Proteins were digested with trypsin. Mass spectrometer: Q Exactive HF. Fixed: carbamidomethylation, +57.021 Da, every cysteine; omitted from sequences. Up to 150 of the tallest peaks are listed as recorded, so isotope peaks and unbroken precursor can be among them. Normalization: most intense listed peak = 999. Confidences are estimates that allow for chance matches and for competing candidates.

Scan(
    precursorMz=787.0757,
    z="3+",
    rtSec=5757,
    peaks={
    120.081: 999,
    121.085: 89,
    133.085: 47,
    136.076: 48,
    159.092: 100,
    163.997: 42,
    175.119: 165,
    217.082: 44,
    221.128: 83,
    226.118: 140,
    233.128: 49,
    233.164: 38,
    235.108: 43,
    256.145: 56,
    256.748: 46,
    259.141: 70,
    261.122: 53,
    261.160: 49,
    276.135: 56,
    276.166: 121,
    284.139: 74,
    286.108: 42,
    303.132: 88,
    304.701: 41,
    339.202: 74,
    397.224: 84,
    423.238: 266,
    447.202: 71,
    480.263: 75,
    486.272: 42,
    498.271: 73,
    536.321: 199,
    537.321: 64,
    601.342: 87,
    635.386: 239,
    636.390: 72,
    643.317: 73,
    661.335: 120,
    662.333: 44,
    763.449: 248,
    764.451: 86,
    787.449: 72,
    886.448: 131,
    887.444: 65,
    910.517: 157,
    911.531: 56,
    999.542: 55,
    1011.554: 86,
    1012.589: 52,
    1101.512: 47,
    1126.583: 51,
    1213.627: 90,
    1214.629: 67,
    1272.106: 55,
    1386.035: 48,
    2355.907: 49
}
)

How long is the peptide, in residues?
Length: 19 residues.

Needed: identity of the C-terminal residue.
Arginine, i.e. R.

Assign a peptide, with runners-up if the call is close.
YPWLTPQLFSDTFQVLFTR (very strong)

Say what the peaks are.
{"120.081": "imm F", "121.085": "imm F iso1", "136.076": "imm Y", "159.092": "imm W", "175.119": "y1+", "217.082": "int(DT)", "226.118": "int(PQ)", "233.128": "a2+", "233.164": "int(LF-CO)", "235.108": "int(FS)", "256.145": "int(PW-CO)", "259.141": "y2-NH3+", "261.122": "b2+", "261.160": "int(LF)", "276.135": "int(FQ)", "276.166": "y2+", "284.139": "int(PW)", "339.202": "int(PQL)", "397.224": "int(PWL)", "423.238": "y3+", "447.202": "b3+", "486.272": "int(PQLF)", "498.271": "int(PWLT)", "536.321": "y4+", "537.321": "y4+ iso1", "635.386": "y5+", "636.390": "y5+ iso1", "643.317": "b5-H2O+", "661.335": "b5+", "662.333": "b5+ iso1", "763.449": "y6+", "764.451": "y6+ iso1", "886.448": "b7+", "887.444": "b7+ iso1", "910.517": "y7+", "999.542": "b8+", "1011.554": "y8+", "1126.583": "y9+", "1213.627": "y10+", "1214.629": "y10+ iso1"}